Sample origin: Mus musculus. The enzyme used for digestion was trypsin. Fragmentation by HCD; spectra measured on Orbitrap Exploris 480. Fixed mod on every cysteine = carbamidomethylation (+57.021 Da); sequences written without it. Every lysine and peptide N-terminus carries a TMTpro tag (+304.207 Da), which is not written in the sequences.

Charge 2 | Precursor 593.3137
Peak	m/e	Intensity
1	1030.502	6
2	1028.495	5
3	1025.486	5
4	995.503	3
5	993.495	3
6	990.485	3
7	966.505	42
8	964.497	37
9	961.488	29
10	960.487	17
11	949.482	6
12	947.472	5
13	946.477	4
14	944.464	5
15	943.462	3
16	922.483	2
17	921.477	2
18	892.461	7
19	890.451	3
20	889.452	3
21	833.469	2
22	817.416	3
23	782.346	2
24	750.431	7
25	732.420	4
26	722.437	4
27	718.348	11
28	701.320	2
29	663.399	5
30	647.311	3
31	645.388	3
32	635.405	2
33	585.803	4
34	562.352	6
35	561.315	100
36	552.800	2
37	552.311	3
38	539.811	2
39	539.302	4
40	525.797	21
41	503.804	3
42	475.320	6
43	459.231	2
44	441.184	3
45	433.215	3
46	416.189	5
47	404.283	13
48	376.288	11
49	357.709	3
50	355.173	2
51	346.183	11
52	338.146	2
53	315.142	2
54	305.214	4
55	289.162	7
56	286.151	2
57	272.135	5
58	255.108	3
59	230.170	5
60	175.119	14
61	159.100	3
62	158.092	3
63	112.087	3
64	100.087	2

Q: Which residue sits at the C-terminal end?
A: Arginine, R.

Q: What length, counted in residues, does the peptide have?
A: It has 8 residues.

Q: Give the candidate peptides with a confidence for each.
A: VASTSM(ox)NR (confidence 99%)

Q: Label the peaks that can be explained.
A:
175.119  y1 +R
289.162  y2 +N
782.346  y7
404.283  b1 +V
475.320  b2 +A
562.352  b3 +S
663.399  b4 +T
750.431  b5 +S
158.092  y1-NH3
272.135  y2-NH3
459.231  y4-CH4SO
647.311  y6-CH4SO
718.348  y7-CH4SO
645.388  b4-H2O
732.420  b5-H2O
833.469  b6-CH4SO
993.495  b7-H2O
376.288  a1
635.405  a4
722.437  a5
561.315  prec-CH4SO++
112.087  R-NH3 immonium
305.214  intact tag

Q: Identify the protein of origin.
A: Kinesin-like protein KIF15 (Kif15, Q6P9L6), residues 224 to 231.

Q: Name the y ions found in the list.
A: y1, y2 and y7.

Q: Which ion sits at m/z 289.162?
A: Ion: y2. m/z: 289.162. Corresponds to the last 2 residues (NR), charge 1+.